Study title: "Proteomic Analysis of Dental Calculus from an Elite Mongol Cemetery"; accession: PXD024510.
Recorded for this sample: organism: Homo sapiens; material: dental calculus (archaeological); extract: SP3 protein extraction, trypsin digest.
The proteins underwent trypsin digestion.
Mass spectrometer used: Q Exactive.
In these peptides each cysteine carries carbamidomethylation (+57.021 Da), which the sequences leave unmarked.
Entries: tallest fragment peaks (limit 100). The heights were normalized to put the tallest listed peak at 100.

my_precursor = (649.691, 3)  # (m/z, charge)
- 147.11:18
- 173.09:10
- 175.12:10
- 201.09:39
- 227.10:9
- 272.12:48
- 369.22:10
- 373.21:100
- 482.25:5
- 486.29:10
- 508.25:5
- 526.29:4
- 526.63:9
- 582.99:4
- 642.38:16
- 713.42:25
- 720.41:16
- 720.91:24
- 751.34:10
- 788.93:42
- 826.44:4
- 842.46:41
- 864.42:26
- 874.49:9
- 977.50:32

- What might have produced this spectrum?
  AEAVHGGELLKEAGVLPEK (prob. 99%)

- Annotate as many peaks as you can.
  y1 147.11
a2 173.09
b2 201.09
internal PE 227.10
b3 272.12
y3 373.21
y4 486.29
b5 508.25
y17+++ 582.99
y6 642.38
y7 713.42
y14++ 720.41
y14++ iso1 720.91
b8 751.34
y15++ 788.93
y8 842.46
b9 864.42
b10 977.50